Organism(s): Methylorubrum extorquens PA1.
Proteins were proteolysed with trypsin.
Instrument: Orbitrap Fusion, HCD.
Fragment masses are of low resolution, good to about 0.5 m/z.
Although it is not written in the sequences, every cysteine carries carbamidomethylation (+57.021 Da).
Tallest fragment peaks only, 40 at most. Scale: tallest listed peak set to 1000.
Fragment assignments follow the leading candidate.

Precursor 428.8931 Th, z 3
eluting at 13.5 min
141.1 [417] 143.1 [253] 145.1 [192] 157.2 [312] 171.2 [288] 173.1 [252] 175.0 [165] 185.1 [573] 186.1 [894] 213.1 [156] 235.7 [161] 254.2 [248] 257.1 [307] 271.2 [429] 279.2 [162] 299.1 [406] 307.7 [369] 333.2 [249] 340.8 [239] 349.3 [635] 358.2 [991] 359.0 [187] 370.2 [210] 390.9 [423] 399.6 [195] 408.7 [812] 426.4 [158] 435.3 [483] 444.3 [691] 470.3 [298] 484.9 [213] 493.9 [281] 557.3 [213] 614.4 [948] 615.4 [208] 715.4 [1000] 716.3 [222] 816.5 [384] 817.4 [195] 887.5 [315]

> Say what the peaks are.
333.2: y3 +TGR | 470.3: y4 +H | 557.3: y5 +S | 279.2: y5(2+) | 614.4: y6 +G | 307.7: y6(2+) | 715.4: y7 +T | 358.2: y7(2+) | 816.5: y8 +T | 887.5: y9 +A | 444.3: y9(2+) | 493.9: y10(2+) +V | 390.9: y12(3+) +AL | 186.1: b3 +GGA | 299.1: b4 +L | 157.2: y1-H2O | 484.9: y10-H2O(2+) | 615.4: y6+i | 716.3: y7+i | 817.4: y8+i

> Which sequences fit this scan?
GGALVATTGSHTGR
Probability correct: 0.99
Next best: nothing close

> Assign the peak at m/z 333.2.
Identity of m/z 333.2: y3 - the last 3 residues (TGR), charge 1+.